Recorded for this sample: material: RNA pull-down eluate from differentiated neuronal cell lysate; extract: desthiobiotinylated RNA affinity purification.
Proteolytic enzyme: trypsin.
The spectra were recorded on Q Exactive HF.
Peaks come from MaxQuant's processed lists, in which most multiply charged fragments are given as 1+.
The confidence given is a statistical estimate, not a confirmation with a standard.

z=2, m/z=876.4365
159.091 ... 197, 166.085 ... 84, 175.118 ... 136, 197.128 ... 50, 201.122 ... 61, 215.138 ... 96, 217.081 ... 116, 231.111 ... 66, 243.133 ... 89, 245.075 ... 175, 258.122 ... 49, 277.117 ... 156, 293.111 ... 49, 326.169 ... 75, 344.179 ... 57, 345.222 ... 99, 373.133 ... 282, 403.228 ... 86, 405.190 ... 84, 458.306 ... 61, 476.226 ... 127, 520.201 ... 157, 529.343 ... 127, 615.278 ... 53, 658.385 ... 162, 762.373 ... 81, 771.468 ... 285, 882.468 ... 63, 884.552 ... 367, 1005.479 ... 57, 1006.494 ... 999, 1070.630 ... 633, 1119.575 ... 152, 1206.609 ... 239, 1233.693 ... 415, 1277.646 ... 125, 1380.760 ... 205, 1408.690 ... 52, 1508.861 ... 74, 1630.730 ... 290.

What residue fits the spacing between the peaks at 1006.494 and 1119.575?
The difference is 113.081, which corresponds to leucine or isoleucine (L/I), residue mass 113.084.

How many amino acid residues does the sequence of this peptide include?
Number of residues: 15.

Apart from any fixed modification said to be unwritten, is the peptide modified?
No, there is none to report.

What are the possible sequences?
ELTMASLPFPFDVER [firm, 99%]

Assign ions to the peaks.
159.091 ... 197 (?), 166.085 ... 84 (?), 175.118 ... 136 (y1), 197.128 ... 50 (?), 201.122 ... 61 (?), 215.138 ... 96 (a2), 217.081 ... 116 (?), 231.111 ... 66 (?), 243.133 ... 89 (b2), 245.075 ... 175 (?), 258.122 ... 49 (?), 277.117 ... 156 (?), 293.111 ... 49 (?), 326.169 ... 75 (b3-H2O), 344.179 ... 57 (b3), 345.222 ... 99 (?), 373.133 ... 282 (?), 403.228 ... 86 (y3), 405.190 ... 84 (?), 458.306 ... 61 (?), 476.226 ... 127 (?), 520.201 ... 157 (?), 529.343 ... 127 (?), 615.278 ... 53 (b6-H2O), 658.385 ... 162 (?), 762.373 ... 81 (y6), 771.468 ... 285 (?), 882.468 ... 63 (?), 884.552 ... 367 (?), 1005.479 ... 57 (?), 1006.494 ... 999 (y8), 1070.630 ... 633 (?), 1119.575 ... 152 (y9), 1206.609 ... 239 (y10), 1233.693 ... 415 (?), 1277.646 ... 125 (y11), 1380.760 ... 205 (?), 1408.690 ... 52 (y12), 1508.861 ... 74 (?), 1630.730 ... 290 (?).

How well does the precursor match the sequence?
A theoretical m/z of 876.4373 puts the error at -0.9 ppm.

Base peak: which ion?
m/z 1006.494 is identified as y8, representing the last 8 residues (PFPFDVER), charge 1+.

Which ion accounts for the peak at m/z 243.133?
The peak at m/z 243.133 belongs to b2, i.e. the first 2 residues (EL), charge 1+.